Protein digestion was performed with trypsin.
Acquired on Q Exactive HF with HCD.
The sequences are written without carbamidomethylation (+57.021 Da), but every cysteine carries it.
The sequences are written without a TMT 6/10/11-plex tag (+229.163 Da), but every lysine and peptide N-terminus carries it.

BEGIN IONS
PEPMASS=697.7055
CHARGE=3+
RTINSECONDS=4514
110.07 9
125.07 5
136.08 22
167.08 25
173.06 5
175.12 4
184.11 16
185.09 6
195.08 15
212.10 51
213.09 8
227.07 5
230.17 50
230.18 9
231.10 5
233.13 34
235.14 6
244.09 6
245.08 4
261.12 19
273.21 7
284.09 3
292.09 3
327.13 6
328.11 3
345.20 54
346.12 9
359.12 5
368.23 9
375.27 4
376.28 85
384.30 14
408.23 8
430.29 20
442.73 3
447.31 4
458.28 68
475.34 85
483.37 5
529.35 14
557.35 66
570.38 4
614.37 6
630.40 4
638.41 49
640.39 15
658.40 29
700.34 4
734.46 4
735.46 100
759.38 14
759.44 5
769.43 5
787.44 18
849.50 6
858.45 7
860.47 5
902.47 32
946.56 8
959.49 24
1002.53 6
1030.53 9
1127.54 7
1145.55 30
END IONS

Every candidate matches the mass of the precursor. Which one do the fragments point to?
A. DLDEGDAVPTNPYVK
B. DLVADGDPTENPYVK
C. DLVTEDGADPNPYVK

Candidate C, DLVTEDGADPNPYVK. Ion matches (b and y): 9 for A, 9 for B and 16 for C.

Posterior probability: 99%
Matched peaks: 136.08: imm Y; 173.06: int DG; 184.11: int PN-CO; 185.09: int DP-CO; 212.10: int PN; 213.09: int DP; 227.07: int ED-H2O; 230.17: cleaved tag; 231.10: int TE; 233.13: int PY-CO; 244.09: int DGA; 245.08: int ED; 261.12: int PY; 327.13: int DPN; 328.11: int TED-H2O; 345.20: b1; 346.12: int TED; 359.12: int DGAD; 368.23: y4^2+; 376.28: y1; 430.29: a2; 458.28: b2; 475.34: y2; 529.35: a3; 557.35: b3; 630.40: a4; 638.41: y3; 640.39: b4-H2O; 658.40: b4; 735.46: y4; 759.44: a5; 769.43: b5-H2O; 787.44: b5; 849.50: y5; 902.47: b6; 946.56: y6; 959.49: b7; 1002.53: a8; 1030.53: b8; 1127.54: b9-H2O; 1145.55: b9